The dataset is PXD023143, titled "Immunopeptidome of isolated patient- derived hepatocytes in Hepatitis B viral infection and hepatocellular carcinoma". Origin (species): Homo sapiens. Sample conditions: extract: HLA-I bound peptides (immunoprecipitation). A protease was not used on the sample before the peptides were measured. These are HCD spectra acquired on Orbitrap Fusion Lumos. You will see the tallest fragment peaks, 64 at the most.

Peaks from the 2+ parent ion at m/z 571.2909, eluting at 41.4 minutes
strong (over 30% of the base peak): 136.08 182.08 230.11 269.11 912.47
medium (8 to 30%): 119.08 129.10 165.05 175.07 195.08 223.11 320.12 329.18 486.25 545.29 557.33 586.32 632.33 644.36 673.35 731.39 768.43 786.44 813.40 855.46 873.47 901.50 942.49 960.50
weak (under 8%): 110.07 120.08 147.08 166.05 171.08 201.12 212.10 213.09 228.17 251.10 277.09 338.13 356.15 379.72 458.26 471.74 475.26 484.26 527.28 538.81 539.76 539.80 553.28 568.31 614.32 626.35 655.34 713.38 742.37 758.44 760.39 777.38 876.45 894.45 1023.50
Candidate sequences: {"TQVKESLSSY": "99%"}
Monoisotopic mass: 1140.5663 Da | Mass error: +0.9 ppm | Protein match: Apolipoprotein C-II (APOC2, P02655) | Taxon: Homo sapiens
Peaks accounted for: y1+ (182.08), y2+ (269.11), y3+ (356.15), y7+ (813.40), y8+ (912.47), b2+ (230.11), b3+ (329.18), b5+ (586.32), b6+ (673.35), b7+ (786.44), b8+ (873.47), b9+ (960.50), y2-H2O+ (251.10), y3-H2O+ (338.13), y8-H2O+ (894.45), y9-NH3+ (1023.50), b2-H2O+ (212.10), b2-NH3+ (213.09), b5-H2O+ (568.31), b6-H2O+ (655.34), b7-H2O+ (768.43), b8-H2O+ (855.46), b9-H2O+ (942.49), b9-H2O++ (471.74), a7+ (758.44), int(SS-CO) (147.08), int(SS) (175.07), int(SL) (201.12), int(VK) (228.17), int(KESL) (458.26), Y immonium (136.08)